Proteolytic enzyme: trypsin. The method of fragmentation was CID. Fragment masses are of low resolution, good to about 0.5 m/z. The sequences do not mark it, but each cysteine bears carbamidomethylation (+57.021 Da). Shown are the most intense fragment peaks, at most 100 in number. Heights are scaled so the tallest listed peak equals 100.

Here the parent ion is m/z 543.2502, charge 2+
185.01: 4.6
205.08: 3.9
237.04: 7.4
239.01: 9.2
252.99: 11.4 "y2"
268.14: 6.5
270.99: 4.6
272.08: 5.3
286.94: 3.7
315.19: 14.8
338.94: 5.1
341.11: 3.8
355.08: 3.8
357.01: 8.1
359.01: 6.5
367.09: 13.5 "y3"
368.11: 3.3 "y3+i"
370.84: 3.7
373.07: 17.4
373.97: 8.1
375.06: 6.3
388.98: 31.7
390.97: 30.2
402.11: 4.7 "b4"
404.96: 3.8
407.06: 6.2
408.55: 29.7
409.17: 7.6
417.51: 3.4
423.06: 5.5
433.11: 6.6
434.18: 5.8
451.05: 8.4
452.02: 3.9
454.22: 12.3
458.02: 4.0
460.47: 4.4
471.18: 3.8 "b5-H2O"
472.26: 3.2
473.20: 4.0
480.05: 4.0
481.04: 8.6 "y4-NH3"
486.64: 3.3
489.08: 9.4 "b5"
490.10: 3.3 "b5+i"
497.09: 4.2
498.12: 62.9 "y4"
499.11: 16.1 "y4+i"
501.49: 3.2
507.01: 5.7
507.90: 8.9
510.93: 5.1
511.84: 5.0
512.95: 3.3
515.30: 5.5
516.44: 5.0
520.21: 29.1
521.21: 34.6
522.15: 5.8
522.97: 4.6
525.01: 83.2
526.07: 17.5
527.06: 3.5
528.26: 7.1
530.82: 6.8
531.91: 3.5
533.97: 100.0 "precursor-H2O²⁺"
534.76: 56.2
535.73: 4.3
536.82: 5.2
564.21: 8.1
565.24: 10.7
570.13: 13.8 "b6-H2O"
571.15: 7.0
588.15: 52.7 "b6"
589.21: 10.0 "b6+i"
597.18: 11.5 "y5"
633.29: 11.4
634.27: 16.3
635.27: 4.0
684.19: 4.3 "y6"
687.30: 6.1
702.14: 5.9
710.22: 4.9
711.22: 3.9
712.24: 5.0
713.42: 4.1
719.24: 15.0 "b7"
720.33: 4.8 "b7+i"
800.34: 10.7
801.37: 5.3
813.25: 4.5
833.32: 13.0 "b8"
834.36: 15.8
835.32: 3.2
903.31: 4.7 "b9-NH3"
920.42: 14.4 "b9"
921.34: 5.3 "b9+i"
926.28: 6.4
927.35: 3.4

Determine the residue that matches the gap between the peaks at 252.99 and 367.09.
The gap amounts to 114.10; the matching residue is asparagine (N) at residue mass 114.04.

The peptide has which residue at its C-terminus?
Phenylalanine (F).

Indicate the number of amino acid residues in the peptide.
10 residues.

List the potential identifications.
VTSNSVMNSF, probability 99%

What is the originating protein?
Cytochrome bo(3) ubiquinol oxidase subunit 2 (cyoA, P0ABJ1), residues 165 to 174.